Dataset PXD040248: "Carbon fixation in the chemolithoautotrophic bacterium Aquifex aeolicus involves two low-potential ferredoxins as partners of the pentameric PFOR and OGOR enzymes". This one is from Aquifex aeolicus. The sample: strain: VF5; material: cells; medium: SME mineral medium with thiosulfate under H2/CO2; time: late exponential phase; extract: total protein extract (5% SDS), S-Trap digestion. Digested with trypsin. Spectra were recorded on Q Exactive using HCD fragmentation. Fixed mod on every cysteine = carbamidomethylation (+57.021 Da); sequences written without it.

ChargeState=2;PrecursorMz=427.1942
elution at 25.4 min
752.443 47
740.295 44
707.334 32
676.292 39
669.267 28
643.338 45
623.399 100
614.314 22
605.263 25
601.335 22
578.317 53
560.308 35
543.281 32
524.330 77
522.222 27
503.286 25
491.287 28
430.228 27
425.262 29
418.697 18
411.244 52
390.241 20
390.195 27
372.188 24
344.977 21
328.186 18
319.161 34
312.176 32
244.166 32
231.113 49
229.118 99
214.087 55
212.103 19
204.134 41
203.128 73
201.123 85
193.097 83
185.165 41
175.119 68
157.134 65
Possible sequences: {"LAM(ox)MEDK": 0.85, "LAMM(ox)EDK": 0.05}
Modified residues: oxidation on M3; Molecular formula: C34H60N8O13S2; Mass error: +2.0 ppm; Intensity explained: 13%; Cleavages seen: 3 of 6; Species: Aquifex aeolicus
Fragment assignments (first sequence):
752.443 47 (?)
740.295 44 (y6)
707.334 32 (?)
676.292 39 (y6-CH4SO)
669.267 28 (y5)
643.338 45 (?)
623.399 100 (?)
614.314 22 (?)
605.263 25 (y5-CH4SO)
601.335 22 (?)
578.317 53 (?)
560.308 35 (?)
543.281 32 (?)
524.330 77 (?)
522.222 27 (y4)
503.286 25 (?)
491.287 28 (?)
430.228 27 (?)
425.262 29 (?)
418.697 18 (?)
411.244 52 (?)
390.241 20 (?)
390.195 27 (?)
372.188 24 (?)
344.977 21 (?)
328.186 18 (?)
319.161 34 (?)
312.176 32 (?)
244.166 32 (?)
231.113 49 (?)
229.118 99 (?)
214.087 55 (?)
212.103 19 (?)
204.134 41 (?)
203.128 73 (?)
201.123 85 (?)
193.097 83 (?)
185.165 41 (?)
175.119 68 (?)
157.134 65 (a2)
Likely co-fragmented peptide: VEVIVHR (2+, m/z 426.26): y1 175.119, b2 229.118, y2 312.176, b3 328.186, y3 411.244, y4 524.330, y5 623.399, y6 752.443